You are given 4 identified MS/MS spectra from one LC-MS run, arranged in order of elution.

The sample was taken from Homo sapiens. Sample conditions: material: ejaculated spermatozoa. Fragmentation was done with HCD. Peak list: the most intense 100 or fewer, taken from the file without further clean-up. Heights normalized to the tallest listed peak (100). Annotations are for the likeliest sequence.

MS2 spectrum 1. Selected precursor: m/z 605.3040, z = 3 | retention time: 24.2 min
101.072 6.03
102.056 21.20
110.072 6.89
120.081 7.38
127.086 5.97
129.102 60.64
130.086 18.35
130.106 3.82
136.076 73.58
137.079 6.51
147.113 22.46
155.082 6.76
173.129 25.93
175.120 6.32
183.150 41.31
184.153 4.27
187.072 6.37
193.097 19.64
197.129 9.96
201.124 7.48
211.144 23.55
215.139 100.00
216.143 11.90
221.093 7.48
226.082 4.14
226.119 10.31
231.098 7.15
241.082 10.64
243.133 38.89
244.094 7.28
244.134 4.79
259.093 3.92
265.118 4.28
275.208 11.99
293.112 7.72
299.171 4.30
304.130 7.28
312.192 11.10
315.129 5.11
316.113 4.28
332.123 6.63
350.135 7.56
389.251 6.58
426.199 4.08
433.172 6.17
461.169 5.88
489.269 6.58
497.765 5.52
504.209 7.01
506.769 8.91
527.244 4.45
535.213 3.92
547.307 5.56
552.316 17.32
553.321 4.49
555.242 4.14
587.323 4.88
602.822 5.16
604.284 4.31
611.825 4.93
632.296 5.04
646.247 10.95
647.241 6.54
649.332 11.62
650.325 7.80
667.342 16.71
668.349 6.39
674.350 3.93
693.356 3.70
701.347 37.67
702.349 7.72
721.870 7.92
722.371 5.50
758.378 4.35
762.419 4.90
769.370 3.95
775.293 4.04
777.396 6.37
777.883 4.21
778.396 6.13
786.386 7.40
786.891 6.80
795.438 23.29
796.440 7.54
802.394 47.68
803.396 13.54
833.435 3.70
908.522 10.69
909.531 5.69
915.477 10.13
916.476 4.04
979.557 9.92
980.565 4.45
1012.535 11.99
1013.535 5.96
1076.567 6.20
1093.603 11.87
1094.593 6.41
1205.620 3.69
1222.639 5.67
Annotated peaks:
147.11: y1 +K
275.21: y2 +K
389.25: y3 +N
552.32: y4 +Y
667.34: y5 +D
795.44: y6 +K
908.52: y7 +I
979.56: y8 +A
1093.60: y9 +N
547.31: y9(2+)
1222.64: y10 +E
611.83: y10(2+)
693.36: y11(2+) +Y
721.87: y12(2+) +G
786.39: y13(2+) +E
243.13: b2 +LE
129.10: y1-H2O
130.09: y1-NH3
649.33: y5-H2O
1076.57: y9-NH3
1205.62: y10-NH3
602.82: y10-H2O(2+)
777.88: y13-NH3(2+)
215.14: a2
187.07: int(EG)
193.10: int(GY-CO)
221.09: int(GY)
226.08: int(EN-H2O)
231.10: int(EE-CO)
241.08: int(EE-H2O)
244.09: int(EN)
259.09: int(EE)
265.12: int(YE-CO)
293.11: int(YE)
299.17: int(NAI)
315.13: int(ENA)
316.11: int(EEG)
332.12: int(EGY-H2O)
350.14: int(EGY)
102.06: immonium E
136.08: immonium Y
130.11: y1-H2O+i
137.08: immonium Y+i
216.14: a2+i
244.13: b2+i
553.32: y4+i
668.35: y5+i
722.37: y12(2+)+i
786.89: y13(2+)+i
796.44: y6+i
909.53: y7+i
980.57: y8+i
What it could be:
1) LEEGYENAIKDYNKK | 99%
Mods: none
Bonds covered: 13 of 14
Precursor neutral mass: 1812.890 Da

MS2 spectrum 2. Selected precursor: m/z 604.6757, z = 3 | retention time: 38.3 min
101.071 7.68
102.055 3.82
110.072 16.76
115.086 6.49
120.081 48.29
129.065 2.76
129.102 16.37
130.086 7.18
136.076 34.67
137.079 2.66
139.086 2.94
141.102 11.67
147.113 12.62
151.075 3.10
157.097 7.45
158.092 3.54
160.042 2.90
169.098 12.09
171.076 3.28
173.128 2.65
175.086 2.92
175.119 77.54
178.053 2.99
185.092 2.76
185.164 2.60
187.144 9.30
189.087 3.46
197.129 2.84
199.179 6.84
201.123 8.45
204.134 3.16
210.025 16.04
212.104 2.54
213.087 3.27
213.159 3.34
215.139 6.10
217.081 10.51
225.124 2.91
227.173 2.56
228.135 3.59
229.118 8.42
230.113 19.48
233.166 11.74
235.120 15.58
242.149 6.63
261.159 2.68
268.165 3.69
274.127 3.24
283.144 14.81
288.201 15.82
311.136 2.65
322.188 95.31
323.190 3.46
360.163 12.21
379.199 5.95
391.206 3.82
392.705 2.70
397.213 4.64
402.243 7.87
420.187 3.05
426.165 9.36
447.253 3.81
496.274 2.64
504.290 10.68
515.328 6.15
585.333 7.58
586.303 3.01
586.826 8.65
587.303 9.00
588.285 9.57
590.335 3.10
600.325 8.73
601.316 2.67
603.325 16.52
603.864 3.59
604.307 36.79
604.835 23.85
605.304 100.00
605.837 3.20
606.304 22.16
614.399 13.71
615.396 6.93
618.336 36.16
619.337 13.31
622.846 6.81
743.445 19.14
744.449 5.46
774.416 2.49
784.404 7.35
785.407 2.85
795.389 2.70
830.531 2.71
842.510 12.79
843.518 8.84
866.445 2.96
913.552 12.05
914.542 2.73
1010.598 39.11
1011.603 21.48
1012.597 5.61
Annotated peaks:
175.12: y1 +R
402.24: y3 +QV
515.33: y4 +L
614.40: y5 +V
743.45: y6 +E
842.51: y7 +V
913.55: y8 +A
1010.60: y9 +P
235.12: b2 +HP
391.21: b4 +GV
504.29: b5 +L
618.34: b6 +N
158.09: y1-NH3
274.13: b3-H2O
600.33: b6-H2O
601.32: b6-NH3
784.40: b8-H2O
392.71: b8-H2O(2+)
268.17: int(PAV)
496.27: int(PAVEV)
101.07: immonium Q
102.06: immonium E
110.07: immonium H
619.34: b6+i
744.45: y6+i
785.41: b8-H2O+i
843.52: y7+i
1011.60: y9+i
1012.60: y9+2i
What it could be:
1) HPGVLNPSPAVEVLQVR | 99%
Mods: none
Bonds covered: 12 of 16
Protein's organism: Homo sapiens
Precursor neutral mass: 1811.005 Da

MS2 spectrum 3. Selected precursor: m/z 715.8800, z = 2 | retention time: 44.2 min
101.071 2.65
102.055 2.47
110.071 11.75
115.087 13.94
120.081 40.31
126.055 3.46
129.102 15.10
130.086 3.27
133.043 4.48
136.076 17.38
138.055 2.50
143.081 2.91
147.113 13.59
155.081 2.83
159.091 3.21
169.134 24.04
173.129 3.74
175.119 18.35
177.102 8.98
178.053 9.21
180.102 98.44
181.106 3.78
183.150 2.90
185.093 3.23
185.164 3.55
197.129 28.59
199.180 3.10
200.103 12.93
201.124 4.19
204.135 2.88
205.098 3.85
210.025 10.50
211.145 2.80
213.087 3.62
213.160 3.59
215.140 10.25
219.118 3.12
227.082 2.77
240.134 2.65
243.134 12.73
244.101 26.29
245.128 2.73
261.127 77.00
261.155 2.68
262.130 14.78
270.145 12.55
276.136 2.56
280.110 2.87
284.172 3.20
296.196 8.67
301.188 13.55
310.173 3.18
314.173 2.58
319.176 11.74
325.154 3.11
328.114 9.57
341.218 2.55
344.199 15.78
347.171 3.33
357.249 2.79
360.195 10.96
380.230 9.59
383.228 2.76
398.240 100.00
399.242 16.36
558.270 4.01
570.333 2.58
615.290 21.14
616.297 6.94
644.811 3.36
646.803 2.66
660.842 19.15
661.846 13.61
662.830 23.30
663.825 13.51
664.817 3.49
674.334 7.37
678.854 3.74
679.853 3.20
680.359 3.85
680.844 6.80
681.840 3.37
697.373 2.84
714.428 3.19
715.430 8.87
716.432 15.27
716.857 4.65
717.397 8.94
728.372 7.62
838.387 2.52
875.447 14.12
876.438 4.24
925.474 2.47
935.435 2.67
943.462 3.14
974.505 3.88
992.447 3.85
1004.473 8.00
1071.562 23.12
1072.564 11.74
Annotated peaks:
147.11: y1 +K
204.14: y2 +G
301.19: y3 +P
398.24: y4 +P
558.27: y5 +C(cam)
615.29: y6 +G
728.37: y7 +I
875.45: y8 +F
974.51: y9 +V
1071.56: y10 +P
261.13: b2 +LM(ox)
360.20: b3 +V
129.10: y1-H2O
130.09: y1-NH3
380.23: y4-H2O
197.13: b2-CH4SO
296.20: b3-CH4SO
344.20: int(PVF)
674.33: int(PVFIGC(cam))
120.08: immonium F
133.04: immonium C(cam)
262.13: b2+i
399.24: y4+i
616.30: y6+i
1072.56: y10+i
What it could be:
1) LM(ox)VPVFIGC(cam)PPGK | 99%
Mods: oxidation on M2 and carbamidomethylation on C9
Bonds covered: 11 of 12
Protein's organism: Homo sapiens
Precursor neutral mass: 1429.745 Da

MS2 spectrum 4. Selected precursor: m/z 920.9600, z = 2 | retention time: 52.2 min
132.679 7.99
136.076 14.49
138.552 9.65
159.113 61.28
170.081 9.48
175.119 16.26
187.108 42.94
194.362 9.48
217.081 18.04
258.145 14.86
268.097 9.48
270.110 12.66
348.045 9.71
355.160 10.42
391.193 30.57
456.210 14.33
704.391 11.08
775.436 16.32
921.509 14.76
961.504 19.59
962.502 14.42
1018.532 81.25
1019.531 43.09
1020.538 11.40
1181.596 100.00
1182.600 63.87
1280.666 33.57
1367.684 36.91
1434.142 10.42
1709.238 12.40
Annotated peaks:
175.12: y1 +R
391.19: y3 +SE
704.39: y6 +TLV
775.44: y7 +A
961.50: y8 +W
1018.53: y9 +G
1181.60: y10 +Y
1280.67: y11 +V
1367.68: y12 +S
187.11: b2 +SV
258.15: b3 +A
355.16: b4-H2O
456.21: b5-H2O
159.11: a2
217.08: int(DT)
136.08: immonium Y
962.50: y8+i
1019.53: y9+i
1020.54: y9+2i
1182.60: y10+i
What it could be:
1) SVADTSVYGWATLVSER | 99%
Mods: none
Bonds covered: 11 of 16
Protein's organism: Homo sapiens
Precursor neutral mass: 1839.905 Da